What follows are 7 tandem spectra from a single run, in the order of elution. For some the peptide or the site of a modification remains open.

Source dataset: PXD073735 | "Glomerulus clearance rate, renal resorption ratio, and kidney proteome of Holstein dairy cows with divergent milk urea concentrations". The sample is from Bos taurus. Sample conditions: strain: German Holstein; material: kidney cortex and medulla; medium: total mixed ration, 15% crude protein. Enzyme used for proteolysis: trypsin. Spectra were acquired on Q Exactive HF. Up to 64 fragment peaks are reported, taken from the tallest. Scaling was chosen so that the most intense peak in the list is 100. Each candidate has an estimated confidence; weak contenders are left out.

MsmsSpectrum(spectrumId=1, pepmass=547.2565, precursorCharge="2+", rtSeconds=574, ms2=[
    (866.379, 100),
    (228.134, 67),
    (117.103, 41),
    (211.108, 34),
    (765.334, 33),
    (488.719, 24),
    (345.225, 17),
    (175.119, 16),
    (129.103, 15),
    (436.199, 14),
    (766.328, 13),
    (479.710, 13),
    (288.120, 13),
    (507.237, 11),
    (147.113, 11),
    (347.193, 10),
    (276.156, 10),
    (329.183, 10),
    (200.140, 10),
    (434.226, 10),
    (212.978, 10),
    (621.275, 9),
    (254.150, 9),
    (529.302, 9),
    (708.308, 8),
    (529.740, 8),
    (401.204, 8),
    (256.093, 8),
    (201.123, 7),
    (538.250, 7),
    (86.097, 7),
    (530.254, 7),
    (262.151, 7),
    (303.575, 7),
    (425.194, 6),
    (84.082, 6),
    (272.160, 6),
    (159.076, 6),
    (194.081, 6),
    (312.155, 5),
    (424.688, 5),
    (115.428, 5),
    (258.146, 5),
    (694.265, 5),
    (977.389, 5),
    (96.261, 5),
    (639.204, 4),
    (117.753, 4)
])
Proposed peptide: VQTGSNAC[+71.0371]SR (very strong)
Fragment assignments: y1 +R 175.119 | y2 +S 262.151 | y3 +C[+71.0371] 436.199 | y4 +A 507.237 | y5 +N 621.275 | y6 +S 708.308 | y7 +G 765.334 | y8 +T 866.379 | b2 +VQ 228.134 | b3 +T 329.183 | y8-H2O^2 424.688 | y9-H2O^2 488.719 | b2-NH3 211.108 | b3-NH3 312.155 | a2 200.140 | precursor-H2O^2 538.250 | internal-TG 159.076

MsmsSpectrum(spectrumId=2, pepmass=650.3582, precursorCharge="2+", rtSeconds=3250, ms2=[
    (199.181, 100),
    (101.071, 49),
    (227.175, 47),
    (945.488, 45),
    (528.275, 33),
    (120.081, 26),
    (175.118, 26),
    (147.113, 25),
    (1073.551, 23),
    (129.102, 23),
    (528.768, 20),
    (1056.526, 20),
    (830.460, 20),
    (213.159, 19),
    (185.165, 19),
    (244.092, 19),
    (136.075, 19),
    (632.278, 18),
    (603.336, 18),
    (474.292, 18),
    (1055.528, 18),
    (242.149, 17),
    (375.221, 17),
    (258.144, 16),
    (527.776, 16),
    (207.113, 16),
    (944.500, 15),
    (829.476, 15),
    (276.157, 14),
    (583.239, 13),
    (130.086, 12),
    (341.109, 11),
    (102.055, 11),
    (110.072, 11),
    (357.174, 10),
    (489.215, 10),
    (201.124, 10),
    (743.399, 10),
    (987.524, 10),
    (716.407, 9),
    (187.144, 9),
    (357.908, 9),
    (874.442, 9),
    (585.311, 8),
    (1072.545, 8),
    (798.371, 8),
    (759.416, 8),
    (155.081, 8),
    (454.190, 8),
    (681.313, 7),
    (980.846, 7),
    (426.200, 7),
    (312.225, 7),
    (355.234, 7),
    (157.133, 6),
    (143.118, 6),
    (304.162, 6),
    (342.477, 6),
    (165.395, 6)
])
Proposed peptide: ILQDGGLQ[+0.9840]VVEK (very strong)
Fragment assignments: y1 +K 147.113 | y2 +E 276.157 | y3 +V 375.221 | y4 +V 474.292 | y5 +Q[+0.9840] 603.336 | y8 +GGL 830.460 | y9 +D 945.488 | y10 +Q 1073.551 | b2 +IL 227.175 | b3 +Q 355.234 | y1-H2O 129.102 | y1-NH3 130.086 | y2-H2O 258.144 | y10-H2O 1055.528 | y10-NH3 1056.526 | y10-H2O^2 528.275 | y10-NH3^2 528.768 | y11-NH3^2 585.311 | a2 199.181 | internal-LQ 242.149 | internal-QD 244.092 | internal-LQD 357.174 | imm(Q) 101.071 | imm(E) 102.055

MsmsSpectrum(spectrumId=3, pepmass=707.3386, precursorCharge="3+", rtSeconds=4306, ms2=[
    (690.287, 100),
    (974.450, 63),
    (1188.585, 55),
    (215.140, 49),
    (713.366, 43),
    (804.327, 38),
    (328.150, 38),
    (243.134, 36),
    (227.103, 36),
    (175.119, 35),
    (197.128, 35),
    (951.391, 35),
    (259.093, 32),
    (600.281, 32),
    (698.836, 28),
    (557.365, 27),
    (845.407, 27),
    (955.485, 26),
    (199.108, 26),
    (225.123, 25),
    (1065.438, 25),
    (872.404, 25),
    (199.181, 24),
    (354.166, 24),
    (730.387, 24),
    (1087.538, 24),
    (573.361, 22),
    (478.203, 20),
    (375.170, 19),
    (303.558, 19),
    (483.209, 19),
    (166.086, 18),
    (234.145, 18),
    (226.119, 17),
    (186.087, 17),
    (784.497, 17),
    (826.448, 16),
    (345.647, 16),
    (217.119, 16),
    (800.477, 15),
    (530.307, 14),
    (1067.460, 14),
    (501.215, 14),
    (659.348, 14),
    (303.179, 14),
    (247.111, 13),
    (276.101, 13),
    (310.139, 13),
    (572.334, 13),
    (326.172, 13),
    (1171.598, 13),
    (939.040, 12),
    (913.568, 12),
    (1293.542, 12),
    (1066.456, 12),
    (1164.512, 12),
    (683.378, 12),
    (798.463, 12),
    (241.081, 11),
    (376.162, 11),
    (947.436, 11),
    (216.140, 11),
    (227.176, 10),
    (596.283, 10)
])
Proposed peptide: VM[+15.9949]QPQILEVNFNPDC[+71.0371]ER as its M+1 isotope (very strong)
Fragment assignments: y1 +R 175.119 | y3 +C[+71.0371]E 478.203 | y5 +PD 690.287 | y5^2 345.647 | y6 +N 804.327 | y7 +F 951.391 | y8 +N 1065.438 | y9 +V 1164.512 | y10 +E 1293.542 | b2 +VM[+15.9949] 247.111 | b3 +Q 375.170 | b5 +PQ 600.281 | b6 +I 713.366 | b7 +L 826.448 | b8 +E 955.485 | internal-NFN 376.162 | internal-M[+15.9949]QPQ 501.215

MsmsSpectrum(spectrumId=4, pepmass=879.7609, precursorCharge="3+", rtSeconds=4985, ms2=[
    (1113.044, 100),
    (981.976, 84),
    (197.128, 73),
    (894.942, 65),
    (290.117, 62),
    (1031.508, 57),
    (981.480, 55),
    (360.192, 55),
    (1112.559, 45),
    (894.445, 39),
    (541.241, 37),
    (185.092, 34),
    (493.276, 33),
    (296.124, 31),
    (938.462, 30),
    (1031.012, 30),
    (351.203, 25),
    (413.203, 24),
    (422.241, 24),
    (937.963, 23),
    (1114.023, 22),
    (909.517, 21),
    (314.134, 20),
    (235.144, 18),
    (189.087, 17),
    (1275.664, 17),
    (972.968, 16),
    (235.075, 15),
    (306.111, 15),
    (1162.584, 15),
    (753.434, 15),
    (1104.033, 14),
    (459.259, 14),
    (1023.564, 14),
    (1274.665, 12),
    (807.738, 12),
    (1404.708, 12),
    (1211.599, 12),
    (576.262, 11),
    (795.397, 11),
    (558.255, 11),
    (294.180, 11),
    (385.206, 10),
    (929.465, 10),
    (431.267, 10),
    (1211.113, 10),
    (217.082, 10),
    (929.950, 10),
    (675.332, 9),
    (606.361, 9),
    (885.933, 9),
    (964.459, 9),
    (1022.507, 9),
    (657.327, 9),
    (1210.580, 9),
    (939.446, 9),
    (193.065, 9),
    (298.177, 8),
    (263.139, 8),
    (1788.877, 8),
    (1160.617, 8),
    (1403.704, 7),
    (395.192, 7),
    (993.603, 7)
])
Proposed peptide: DTPVYVSSPTWEN[+0.9840]HNGVFIAAGFK (very weak) or DTPVYVSSPTWENHNGVFIAAGFK as its M+1 isotope (very weak)
Fragment assignments, assuming the first: y2 +FK 294.180 | y3 +G 351.203 | y4 +A 422.241 | y5 +A 493.276 | y6 +I 606.361 | y7 +F 753.434 | y9 +GV 909.517 | y10 +N 1023.564 | y11 +H 1160.617 | y12 +N[+0.9840] 1275.664 | y13 +E 1404.708 | y16 +PTW 1788.877 | y16^2 894.942 | y17^2 +S 938.462 | y18^2 +S 981.976 | y19^2 +V 1031.508 | y20^2 +Y 1113.044 | y21^2 +V 1162.584 | y22^2 +P 1211.113 | y22^3 807.738 | b2 +DT 217.082 | b3 +P 314.134 | b4 +V 413.203 | b5 +Y 576.262 | b6 +V 675.332 | y16-H2O^2 885.933 | y17-H2O^2 929.465 | y17-NH3^2 929.950 | y18-H2O^2 972.968 | y19-H2O^2 1022.507 | y20-H2O^2 1104.033 | b3-H2O 296.124 | b4-H2O 395.192 | b5-H2O 558.255 | b6-H2O 657.327 | a2 189.087 | a4 385.206 | internal-SP 185.092 | internal-PV 197.128 | internal-VY-CO 235.144 | internal-VY 263.139 | internal-TPV 298.177 | internal-PVY 360.192 | internal-VFIA 431.267 | internal-PVYV 459.259

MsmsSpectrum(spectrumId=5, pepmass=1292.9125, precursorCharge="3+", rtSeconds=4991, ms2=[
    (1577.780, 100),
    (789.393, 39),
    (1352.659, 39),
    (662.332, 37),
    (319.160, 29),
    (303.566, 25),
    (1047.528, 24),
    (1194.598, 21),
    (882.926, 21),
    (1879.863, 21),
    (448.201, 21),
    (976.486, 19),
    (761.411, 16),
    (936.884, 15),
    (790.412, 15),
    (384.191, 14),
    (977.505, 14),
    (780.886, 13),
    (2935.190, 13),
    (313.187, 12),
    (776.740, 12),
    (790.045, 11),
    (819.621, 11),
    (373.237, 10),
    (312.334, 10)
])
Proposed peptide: QAIDDDC[+71.0371]NQTGQM[+15.9949]TAGFLDWPQGTFASQVTLEGDK as its M+2 isotope (moderate) or QAIDDDC[+71.0371]NQTGQMTAGFLDW[+15.9949]PQGTFASQVTLEGDK as its M+2 isotope (very weak)
Fragment assignments, assuming the first: y3 +GDK 319.160 | y4 +E 448.201 | y6 +TL 662.332 | y7 +V 761.411 | y9 +SQ 976.486 | y10 +A 1047.528 | y11 +F 1194.598 | y13 +GT 1352.659 | y15 +PQ 1577.780 | y15^2 789.393 | b3 +QAI 313.187 | y15-NH3^2 780.886

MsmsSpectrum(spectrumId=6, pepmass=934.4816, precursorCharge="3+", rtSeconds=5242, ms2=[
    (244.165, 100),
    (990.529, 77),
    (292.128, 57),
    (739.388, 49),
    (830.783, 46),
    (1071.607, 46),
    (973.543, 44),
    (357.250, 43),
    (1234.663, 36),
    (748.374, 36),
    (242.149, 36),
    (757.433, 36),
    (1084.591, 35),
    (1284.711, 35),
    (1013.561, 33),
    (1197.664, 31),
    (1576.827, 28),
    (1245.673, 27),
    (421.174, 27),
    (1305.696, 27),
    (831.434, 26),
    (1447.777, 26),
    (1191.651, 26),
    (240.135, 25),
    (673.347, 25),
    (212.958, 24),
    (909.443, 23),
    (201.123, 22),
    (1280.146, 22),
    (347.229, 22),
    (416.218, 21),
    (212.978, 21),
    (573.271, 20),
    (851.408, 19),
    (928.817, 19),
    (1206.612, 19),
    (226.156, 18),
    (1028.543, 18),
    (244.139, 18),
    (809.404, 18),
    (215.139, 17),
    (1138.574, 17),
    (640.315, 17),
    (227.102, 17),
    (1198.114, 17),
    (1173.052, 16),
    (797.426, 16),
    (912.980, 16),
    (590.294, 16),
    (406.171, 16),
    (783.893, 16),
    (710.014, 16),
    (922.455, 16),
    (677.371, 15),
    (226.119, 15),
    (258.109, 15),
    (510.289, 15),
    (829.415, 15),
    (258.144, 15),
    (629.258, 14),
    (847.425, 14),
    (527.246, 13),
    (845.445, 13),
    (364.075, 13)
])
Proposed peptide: IQFHNVKPEC[+71.0371]LDAYNSLTEAVLPK as its M+1 isotope (very strong)
Fragment assignments: y2 +PK 244.165 | y3 +L 357.250 | y7 757.433 | y10 +NSL 1071.607 | y11 +Y 1234.663 | y12 +A 1305.696 | y21^2 1206.612 | y22^2 +F 1280.146 | b2 +IQ 242.149 | b5 +FHN 640.315 | b6 +V 739.388 | b12^2 748.374 | b13^2 +A 783.893 | b15^2 +YN 922.455 | b20^2 1173.052 | y2-H2O 226.156 | y15-H2O^2 845.445 | y21-NH3^2 1198.114 | internal-PEC[+71.0371]LD 629.258

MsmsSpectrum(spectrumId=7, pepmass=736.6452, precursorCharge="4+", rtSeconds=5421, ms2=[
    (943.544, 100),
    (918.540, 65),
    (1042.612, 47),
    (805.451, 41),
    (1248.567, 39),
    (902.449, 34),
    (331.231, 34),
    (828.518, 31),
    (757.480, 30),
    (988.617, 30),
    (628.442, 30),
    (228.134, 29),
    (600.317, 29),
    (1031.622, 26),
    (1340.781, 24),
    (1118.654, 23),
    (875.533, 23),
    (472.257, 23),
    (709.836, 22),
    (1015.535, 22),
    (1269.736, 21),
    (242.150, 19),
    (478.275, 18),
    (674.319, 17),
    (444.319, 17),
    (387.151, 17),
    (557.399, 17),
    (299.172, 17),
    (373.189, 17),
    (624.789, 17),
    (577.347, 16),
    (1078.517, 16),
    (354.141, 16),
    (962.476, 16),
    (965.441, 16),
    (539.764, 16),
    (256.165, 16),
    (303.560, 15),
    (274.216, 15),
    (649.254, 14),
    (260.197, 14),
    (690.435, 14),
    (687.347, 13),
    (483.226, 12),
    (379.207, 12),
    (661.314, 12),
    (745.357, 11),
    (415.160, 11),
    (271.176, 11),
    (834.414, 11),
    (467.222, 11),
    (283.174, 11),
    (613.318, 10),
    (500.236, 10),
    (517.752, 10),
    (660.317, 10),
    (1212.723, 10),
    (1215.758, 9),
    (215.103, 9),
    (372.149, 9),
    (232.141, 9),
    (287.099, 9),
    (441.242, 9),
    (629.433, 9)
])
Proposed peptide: VAGMLQSFQGNDVAAIAGGLVDAEALIALK as its M+1 isotope (very strong)
Fragment assignments: y2 +LK 260.197 | y3 +A 331.231 | y4 +I 444.319 | y5 +L 557.399 | y6 +A 628.442 | y7 +E 757.480 | y8 +A 828.518 | y9 +D 943.544 | y10 +V 1042.612 | y12 +GL 1212.723 | y13 +G 1269.736 | y14 +A 1340.781 | b3 +VAG 228.134 | b5 +ML 472.257 | b6 +Q 600.317 | b7 +S 687.347 | b8 +F 834.414 | b9 +Q 962.476 | b12 +GND 1248.567 | internal-DV 215.103 | internal-LQ 242.150 | internal-AAI 256.165 | internal-GND 287.099 | internal-IAGG 299.172 | internal-MLQ 373.189 | internal-DAEA 387.151 | internal-QGND 415.160